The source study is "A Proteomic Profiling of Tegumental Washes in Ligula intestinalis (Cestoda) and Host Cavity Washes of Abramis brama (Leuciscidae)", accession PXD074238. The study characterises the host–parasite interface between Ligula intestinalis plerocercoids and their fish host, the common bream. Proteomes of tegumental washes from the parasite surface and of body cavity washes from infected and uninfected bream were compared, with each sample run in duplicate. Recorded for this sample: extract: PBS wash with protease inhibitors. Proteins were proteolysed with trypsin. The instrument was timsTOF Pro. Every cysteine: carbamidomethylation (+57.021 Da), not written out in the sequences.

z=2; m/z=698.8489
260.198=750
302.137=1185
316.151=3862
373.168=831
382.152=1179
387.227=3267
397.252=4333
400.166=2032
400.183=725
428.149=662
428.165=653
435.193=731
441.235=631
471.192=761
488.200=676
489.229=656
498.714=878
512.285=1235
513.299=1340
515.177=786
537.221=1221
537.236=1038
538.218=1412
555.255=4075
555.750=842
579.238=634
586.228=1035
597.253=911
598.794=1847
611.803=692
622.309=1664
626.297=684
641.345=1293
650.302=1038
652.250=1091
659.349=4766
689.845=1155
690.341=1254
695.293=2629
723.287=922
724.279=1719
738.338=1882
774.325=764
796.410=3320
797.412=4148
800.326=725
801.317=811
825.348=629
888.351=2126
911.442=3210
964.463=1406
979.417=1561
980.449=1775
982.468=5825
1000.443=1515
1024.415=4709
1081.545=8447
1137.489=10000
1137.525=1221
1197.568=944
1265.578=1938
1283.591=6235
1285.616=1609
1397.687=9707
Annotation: 260.198 [y2] | 397.252 [y3] | 512.285 [y4] | 659.349 [y5] | 796.410 [y6] | 911.442 [y7] | 982.468 [y8] | 1081.545 [y9] | 598.794 [y10^2+] | 1283.591 [y11] | 316.151 [b3] | 738.338 [b7] | 1000.443 [b9] | 1137.489 [b10] | 641.345 [y5-H2O] | 964.463 [y8-H2O] | 1265.578 [y11-H2O] | 689.845 [parent-H2O^2+] | 690.341 [parent-NH3^2+] | 302.137 [internal-SDV] | 537.221 [internal-HFDH]
Best match: LSDVADHFDHIK
Confidence: almost certain
Next best: none in contention
Elemental formula: C62H93N17O20
Neutral mass: 1395.683 Da